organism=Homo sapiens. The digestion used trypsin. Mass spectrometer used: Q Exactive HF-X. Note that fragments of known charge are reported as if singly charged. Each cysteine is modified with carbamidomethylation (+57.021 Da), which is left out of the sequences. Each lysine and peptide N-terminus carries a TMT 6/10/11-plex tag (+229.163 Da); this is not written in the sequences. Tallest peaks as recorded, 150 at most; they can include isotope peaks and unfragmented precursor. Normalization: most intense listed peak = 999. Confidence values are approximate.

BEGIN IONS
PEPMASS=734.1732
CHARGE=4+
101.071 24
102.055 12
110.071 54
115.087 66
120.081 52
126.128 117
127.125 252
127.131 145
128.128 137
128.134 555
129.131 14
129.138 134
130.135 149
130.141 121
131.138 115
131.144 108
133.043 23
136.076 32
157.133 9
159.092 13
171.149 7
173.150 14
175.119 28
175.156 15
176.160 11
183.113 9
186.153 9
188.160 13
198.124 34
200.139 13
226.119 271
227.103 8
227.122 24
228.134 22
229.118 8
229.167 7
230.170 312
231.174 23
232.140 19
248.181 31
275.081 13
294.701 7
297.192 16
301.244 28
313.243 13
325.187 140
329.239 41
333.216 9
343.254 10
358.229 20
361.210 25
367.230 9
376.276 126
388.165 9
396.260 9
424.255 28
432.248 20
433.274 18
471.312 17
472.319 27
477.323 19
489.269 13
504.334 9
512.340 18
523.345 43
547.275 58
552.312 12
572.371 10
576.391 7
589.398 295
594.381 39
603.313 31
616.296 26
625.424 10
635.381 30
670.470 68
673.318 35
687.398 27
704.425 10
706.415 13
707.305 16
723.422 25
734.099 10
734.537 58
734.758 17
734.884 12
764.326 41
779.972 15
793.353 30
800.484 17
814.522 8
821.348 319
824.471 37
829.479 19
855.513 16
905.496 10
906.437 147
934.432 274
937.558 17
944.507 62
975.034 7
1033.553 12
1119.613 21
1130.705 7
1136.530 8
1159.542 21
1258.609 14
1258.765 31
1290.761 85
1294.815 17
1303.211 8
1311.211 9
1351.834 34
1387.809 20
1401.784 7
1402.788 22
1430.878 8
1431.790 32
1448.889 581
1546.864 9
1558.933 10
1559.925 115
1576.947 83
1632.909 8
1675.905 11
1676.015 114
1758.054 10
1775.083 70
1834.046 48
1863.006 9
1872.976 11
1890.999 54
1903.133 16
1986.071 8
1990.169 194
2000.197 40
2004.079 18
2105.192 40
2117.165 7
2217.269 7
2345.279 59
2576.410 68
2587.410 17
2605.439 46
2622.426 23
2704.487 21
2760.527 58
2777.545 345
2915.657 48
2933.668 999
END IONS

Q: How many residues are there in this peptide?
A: Residues: 21.

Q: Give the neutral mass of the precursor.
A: 2932.664 Da, i.e. (m/z − 1.00728) × 4.

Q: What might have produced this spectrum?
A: VCNLIDSGTKEGASILLDGRK
Probability: 99%

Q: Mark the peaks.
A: 2933.668: parent | 128.134: reporter | 230.170: tag ion | 589.398: y3 | 127.125: reporter | 1990.169: y15 | 130.135: reporter | 127.131: reporter | 128.128: reporter | 129.138: reporter | 376.276: y1 | 130.141: reporter | 126.128: reporter | 131.138: reporter | 131.144: reporter | 944.507: b6 | 2345.279: b18 | 1890.999: b14 | 2605.439: y20 | 329.239: b1 | 2105.192: y16 | 603.313: b3 | 1258.765: y10 | 301.244: a1 | 687.398: y4-17 | 231.174: tag ion M+1 | 133.043: C(cam) immonium | 1387.809: y11 | 829.479: b5 | 2004.079: b15 | 2587.410: y20-18 | 800.484: y5-17 | 1903.133: y14 | 129.131: reporter | 489.269: b2 | 102.055: E immonium | 1872.976: b14-18 | 1675.905: b11 | 704.425: y4 | 572.371: y3-17 | 1863.006: a14 | 1546.864: b10 | 1303.211: y20^2+ | 1986.071: b15-18 | 1130.705: y8 | 2117.165: b16

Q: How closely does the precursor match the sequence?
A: The expected m/z is 734.1729, making the error +0.4 ppm.

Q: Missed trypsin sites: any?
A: After K10 and R20; 2 in total.

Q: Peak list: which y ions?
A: y1, y3, y4, y8, y10, y11, y14, y15, y16 and y20.

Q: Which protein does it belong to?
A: Methylmalonate-semialdehyde/malonate-semialdehyde dehydrogenase [acylating], mitochondrial (ALDH6A1, Q02252), residues 367 to 387.